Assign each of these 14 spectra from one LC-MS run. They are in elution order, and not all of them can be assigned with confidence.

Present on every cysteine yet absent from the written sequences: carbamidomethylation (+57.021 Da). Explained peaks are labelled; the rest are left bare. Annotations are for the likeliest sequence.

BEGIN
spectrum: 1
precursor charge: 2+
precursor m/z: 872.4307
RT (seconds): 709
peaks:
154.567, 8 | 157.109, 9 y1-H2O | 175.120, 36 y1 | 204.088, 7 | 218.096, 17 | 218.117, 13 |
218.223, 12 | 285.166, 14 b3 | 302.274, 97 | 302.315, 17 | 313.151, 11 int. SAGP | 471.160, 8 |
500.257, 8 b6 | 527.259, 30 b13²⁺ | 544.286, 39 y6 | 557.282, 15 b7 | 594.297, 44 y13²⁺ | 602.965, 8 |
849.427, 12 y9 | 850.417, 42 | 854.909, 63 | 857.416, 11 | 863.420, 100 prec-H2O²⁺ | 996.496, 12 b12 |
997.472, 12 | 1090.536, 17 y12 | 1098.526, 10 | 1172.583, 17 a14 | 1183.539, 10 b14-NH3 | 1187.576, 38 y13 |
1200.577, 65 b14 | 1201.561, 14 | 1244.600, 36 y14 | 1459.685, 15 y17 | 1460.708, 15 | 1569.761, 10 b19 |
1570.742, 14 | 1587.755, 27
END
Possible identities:
1. GARGSAGPP(+15.99)GATGFP(+15.99)GAAGR, probability 0.35

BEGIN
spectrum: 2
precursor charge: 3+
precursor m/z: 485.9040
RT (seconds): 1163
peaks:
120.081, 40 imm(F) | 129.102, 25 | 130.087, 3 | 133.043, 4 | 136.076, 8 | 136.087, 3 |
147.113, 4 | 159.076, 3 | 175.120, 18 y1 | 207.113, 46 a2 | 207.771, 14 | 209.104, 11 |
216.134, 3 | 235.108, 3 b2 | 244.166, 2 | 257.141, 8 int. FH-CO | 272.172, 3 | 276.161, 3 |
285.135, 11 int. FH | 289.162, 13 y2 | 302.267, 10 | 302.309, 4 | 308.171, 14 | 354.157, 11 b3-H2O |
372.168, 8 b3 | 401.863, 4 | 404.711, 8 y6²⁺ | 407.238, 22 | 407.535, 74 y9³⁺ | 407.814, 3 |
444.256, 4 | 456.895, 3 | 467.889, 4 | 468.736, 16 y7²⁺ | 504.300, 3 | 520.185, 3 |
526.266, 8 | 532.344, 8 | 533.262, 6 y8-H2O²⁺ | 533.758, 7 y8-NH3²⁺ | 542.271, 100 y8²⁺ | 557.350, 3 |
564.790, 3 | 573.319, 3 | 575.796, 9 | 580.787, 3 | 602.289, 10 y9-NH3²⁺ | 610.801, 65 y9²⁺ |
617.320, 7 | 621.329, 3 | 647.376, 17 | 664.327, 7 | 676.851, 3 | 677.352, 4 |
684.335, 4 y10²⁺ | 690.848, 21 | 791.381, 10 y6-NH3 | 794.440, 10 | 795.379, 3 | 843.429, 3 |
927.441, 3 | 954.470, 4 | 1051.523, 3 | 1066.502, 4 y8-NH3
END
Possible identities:
1. SFHFQSFRENR selected as M+1, probability 0.99

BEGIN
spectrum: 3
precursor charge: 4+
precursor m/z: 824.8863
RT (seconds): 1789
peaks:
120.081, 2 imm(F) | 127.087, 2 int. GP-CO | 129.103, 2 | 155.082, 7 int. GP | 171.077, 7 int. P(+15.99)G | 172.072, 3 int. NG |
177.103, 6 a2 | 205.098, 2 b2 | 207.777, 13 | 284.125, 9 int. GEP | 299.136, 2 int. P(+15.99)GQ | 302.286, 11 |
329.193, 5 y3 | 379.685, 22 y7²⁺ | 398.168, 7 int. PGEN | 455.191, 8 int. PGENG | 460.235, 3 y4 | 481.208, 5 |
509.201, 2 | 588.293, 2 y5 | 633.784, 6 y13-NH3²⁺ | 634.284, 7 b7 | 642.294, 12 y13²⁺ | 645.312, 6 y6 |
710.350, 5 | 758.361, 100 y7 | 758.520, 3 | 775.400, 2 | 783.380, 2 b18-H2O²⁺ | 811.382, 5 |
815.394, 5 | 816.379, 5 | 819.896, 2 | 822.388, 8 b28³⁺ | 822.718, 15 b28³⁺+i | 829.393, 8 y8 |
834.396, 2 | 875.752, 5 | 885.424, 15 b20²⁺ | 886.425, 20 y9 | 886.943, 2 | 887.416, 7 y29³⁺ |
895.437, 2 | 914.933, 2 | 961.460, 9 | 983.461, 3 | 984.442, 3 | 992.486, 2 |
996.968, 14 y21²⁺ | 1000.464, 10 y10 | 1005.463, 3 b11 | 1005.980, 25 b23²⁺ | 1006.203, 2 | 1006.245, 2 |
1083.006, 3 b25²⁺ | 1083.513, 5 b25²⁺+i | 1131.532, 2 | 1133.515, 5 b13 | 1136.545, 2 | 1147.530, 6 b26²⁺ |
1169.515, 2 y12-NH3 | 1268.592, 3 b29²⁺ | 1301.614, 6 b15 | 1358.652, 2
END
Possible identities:
1. GFSGLDGAKGDAGPAGPKGEPGSPGENGAP(+15.99)GQMGPR selected as M+3, probability 0.90

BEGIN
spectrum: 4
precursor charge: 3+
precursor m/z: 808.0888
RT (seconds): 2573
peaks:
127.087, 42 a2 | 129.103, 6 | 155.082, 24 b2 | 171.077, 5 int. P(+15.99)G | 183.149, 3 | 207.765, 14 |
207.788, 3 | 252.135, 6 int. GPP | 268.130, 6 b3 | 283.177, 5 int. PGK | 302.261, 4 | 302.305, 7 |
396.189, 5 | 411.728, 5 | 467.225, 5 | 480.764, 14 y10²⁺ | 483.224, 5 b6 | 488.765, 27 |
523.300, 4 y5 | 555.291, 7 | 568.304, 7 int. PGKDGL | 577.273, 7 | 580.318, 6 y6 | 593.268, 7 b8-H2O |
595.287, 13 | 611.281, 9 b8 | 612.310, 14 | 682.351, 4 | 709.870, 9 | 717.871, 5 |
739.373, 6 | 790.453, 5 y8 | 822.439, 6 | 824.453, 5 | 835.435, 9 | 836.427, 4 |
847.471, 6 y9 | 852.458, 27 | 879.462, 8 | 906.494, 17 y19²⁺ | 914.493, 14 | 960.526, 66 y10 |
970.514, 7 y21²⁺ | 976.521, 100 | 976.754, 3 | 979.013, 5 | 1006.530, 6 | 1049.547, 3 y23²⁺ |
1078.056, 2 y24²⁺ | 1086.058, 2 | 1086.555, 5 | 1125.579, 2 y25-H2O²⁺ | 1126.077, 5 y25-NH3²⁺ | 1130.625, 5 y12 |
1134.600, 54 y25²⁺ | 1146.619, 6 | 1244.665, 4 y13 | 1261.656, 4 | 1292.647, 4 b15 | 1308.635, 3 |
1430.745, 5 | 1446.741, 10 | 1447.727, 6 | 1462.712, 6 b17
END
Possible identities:
1. GPP(+15.99)GSAGAPGKDGLNGLP(+15.99)GPIGPPGPR, probability 0.25
2. GPPGSAGAP(+15.99)GKDGLNGLP(+15.99)GPIGPPGPR, probability 0.10
Positional isomers that this scan does not fully resolve.

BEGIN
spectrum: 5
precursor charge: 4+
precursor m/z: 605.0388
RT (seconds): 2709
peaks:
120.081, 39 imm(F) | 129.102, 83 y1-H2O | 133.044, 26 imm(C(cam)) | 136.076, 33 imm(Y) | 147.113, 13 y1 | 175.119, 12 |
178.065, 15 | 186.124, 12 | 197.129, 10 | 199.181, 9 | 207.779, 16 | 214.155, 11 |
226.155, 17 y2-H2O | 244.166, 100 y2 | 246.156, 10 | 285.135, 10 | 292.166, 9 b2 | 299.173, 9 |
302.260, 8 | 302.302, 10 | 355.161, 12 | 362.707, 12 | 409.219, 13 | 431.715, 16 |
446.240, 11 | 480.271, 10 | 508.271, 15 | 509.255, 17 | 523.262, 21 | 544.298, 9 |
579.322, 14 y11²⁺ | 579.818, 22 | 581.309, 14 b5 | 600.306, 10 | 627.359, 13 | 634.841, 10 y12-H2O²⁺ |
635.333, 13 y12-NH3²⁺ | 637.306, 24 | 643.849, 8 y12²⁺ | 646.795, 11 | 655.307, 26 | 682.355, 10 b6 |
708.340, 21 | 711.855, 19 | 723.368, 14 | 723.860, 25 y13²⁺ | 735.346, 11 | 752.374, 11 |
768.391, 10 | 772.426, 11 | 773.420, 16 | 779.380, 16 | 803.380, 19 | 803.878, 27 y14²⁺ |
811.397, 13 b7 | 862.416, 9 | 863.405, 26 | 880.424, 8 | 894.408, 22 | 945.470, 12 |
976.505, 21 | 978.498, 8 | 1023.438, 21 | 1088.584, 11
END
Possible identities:
1. YKAAFTECCQ(+0.98)AADKAACLLPK, probability 0.45
2. YKAAFTECCQAADKAACLLPK selected as M+1, probability 0.05
A deamidated peptide is hard to tell from a heavier isotope of the unmodified one.

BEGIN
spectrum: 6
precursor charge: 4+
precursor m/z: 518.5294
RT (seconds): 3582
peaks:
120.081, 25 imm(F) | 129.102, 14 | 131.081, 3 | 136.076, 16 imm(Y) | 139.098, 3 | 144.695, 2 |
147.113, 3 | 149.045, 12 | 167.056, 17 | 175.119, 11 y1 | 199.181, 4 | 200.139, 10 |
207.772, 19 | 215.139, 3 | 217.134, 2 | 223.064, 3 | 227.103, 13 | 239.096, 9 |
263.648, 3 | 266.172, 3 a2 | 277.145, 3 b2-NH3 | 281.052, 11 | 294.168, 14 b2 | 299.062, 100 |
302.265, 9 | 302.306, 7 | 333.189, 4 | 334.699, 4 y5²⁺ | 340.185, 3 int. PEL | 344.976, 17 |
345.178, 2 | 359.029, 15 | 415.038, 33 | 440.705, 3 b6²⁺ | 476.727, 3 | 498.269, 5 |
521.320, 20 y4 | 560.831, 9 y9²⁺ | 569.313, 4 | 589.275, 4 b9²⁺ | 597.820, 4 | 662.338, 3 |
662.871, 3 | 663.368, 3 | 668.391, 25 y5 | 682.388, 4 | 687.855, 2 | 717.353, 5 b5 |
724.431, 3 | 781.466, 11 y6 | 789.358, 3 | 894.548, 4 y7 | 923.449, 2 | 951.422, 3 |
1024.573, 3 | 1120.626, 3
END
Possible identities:
1. RHP(+15.99)YFYAPELLFFAKR, probability 0.70

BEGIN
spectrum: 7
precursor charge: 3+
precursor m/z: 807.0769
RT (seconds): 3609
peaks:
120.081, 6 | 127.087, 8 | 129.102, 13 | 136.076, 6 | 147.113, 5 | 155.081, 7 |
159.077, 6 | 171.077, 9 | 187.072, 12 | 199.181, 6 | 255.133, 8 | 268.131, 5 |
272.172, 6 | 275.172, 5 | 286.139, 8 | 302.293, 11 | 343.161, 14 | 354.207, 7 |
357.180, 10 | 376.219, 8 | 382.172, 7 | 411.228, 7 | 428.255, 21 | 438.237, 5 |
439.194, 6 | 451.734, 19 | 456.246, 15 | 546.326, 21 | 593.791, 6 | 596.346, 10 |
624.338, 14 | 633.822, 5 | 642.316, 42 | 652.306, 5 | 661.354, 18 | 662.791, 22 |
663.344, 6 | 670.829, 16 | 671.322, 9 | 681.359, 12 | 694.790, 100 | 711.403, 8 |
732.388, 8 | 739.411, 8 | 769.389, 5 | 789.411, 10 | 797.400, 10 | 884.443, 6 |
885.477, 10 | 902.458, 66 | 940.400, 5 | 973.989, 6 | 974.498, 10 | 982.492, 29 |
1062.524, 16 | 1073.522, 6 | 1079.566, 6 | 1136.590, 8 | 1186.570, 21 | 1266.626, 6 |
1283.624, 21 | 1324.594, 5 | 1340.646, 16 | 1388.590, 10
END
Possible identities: no peptide assigned

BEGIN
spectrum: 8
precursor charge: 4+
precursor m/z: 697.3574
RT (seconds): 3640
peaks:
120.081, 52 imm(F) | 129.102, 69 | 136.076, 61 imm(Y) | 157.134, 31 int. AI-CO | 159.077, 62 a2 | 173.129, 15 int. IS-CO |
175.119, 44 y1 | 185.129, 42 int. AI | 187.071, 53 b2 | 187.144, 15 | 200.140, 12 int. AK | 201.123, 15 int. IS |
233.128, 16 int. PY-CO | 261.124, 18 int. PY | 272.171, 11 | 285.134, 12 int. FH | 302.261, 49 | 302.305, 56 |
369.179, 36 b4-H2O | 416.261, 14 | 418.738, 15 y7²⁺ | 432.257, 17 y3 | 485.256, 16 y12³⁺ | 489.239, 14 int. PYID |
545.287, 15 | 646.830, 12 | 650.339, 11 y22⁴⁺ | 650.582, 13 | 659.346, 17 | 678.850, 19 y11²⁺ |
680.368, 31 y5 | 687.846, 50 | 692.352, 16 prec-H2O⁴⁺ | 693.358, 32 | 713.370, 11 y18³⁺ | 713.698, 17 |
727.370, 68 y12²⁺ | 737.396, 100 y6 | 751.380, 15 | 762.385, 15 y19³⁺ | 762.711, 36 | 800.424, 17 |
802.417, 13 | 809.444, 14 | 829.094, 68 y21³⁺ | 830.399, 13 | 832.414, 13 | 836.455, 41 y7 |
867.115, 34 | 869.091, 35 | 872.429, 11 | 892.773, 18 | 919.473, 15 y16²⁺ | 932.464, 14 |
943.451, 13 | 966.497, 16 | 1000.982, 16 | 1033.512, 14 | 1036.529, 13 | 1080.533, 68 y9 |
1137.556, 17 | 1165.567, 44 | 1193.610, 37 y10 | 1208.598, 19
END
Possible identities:
1. DAISIFHYAKGQPYIDEVGTFKER selected as M+2, probability 0.99

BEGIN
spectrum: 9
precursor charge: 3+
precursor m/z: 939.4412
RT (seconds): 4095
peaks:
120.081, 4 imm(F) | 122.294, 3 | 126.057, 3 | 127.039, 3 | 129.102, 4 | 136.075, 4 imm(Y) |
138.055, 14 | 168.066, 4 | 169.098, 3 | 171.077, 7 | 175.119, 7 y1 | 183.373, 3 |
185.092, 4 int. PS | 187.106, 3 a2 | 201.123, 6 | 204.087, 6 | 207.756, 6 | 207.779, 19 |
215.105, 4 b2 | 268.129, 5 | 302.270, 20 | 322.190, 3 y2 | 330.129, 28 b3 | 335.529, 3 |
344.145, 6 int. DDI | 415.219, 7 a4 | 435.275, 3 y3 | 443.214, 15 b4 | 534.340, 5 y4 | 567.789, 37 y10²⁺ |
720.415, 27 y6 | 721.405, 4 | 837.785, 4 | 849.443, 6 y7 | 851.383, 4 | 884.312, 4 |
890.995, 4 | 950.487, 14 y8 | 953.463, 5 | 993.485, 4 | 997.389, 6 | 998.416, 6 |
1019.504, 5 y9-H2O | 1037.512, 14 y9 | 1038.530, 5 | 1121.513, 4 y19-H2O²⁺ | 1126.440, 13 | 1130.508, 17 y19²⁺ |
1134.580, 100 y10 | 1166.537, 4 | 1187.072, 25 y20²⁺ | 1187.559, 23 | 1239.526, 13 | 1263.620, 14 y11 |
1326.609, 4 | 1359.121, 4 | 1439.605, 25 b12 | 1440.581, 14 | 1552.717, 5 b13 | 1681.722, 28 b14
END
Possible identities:
1. VDDIICDSRYSDIEPSTEGEVIFR selected as M+1, probability 0.99

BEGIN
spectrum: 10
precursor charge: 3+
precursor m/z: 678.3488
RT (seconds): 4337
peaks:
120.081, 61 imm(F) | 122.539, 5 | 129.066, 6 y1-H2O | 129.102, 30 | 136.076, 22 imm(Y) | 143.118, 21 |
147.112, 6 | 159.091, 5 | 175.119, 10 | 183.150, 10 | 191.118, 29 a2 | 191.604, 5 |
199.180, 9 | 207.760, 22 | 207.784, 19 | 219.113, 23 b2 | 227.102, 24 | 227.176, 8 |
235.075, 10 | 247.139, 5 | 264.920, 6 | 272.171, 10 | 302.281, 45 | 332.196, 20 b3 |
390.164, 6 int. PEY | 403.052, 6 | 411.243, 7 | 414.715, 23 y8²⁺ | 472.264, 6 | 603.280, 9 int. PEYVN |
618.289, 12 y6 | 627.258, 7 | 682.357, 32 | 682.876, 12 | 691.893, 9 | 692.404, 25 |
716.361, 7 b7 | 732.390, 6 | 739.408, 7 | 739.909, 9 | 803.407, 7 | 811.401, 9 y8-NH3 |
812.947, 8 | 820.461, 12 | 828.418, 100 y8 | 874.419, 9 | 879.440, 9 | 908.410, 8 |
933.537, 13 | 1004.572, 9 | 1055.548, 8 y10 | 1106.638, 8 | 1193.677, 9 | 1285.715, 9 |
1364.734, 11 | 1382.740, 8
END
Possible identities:
1. AFLASPEYVNLPINGN(+0.98)GKQ, probability 0.50
2. AFLASPEYVNLPIN(+0.98)GNGKQ, probability 0.35
Positional isomers that this scan does not fully resolve.

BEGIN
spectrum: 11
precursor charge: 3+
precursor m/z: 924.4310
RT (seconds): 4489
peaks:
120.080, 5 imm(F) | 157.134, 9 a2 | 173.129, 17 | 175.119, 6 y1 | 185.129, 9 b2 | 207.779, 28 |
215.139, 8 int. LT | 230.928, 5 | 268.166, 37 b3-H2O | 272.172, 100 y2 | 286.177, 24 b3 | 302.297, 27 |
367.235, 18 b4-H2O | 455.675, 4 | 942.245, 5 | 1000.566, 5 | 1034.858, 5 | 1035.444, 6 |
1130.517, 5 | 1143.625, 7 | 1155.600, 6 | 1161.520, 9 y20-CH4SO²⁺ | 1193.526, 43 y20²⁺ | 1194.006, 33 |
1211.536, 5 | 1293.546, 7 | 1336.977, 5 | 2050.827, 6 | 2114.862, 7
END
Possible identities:
1. ALTVPELTQQMFDSKNM(+15.99)MAACDPR selected as M+1, probability 0.30
2. ALTVPELTQQMFDSKNMM(+15.99)AACDPR selected as M+1, probability 0.30
Positional isomers that this scan does not fully resolve.

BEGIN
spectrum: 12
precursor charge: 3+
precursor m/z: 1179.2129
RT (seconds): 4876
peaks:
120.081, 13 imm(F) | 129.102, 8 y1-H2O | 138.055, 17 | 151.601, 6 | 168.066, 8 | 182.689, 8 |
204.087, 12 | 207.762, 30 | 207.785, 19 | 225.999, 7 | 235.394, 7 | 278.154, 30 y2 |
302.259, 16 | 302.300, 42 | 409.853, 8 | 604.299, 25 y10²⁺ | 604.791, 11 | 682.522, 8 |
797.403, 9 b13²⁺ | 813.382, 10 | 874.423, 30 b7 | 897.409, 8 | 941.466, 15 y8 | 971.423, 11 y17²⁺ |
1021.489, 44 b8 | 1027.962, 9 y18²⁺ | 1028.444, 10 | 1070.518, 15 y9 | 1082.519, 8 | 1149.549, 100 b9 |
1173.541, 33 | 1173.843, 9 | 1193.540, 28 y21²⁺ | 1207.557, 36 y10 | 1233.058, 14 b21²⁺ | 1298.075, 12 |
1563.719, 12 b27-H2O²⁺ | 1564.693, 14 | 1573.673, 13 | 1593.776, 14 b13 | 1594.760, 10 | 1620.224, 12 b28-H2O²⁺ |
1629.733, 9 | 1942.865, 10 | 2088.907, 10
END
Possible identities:
1. FRCPEALFQPSFLGMESCGIHETTFNSIMK selected as M+1, probability 0.90

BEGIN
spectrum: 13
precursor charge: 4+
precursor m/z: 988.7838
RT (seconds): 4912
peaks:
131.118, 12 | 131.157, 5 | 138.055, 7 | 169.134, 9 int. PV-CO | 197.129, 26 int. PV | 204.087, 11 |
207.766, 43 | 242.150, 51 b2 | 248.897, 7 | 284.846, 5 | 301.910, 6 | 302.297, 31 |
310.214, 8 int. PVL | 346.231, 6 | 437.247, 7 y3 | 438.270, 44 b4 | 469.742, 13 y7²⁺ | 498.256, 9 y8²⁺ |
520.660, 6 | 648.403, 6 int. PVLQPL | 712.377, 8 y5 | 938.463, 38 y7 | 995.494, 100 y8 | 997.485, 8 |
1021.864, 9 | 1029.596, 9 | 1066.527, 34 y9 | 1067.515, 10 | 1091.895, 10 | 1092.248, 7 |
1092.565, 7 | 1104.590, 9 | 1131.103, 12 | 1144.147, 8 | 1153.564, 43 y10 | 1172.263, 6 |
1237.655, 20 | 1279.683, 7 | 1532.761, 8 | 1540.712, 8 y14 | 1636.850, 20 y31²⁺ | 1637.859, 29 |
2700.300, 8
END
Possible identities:
1. LQPVLQPLPSPGVGGKRDVVFLIDGSQSAGPEFQYVR selected as M+1, probability 0.90

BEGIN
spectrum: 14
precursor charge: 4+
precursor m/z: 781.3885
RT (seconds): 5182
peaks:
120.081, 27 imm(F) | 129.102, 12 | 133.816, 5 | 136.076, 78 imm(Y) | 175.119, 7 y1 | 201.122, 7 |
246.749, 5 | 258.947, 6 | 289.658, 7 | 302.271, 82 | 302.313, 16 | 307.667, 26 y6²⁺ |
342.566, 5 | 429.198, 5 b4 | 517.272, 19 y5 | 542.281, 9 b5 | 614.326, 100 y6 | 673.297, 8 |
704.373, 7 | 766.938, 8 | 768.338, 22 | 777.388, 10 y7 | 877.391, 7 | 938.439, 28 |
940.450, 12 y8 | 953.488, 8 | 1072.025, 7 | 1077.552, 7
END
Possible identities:
1. GLEELVKQ(+0.98)KDFLDGVYAFEYYPSTPGR, probability 0.60
2. GLEELVKQKDFLDGVYAFEYYPSTPGR selected as M+1, probability 0.30
A deamidated peptide is hard to tell from a heavier isotope of the unmodified one.

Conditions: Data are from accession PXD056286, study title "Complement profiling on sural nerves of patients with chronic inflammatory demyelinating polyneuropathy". Sample from Homo sapiens. Recorded for this sample: material: sural nerve. Digestion enzyme: trypsin. Run on Q Exactive HF, fragmented with HCD.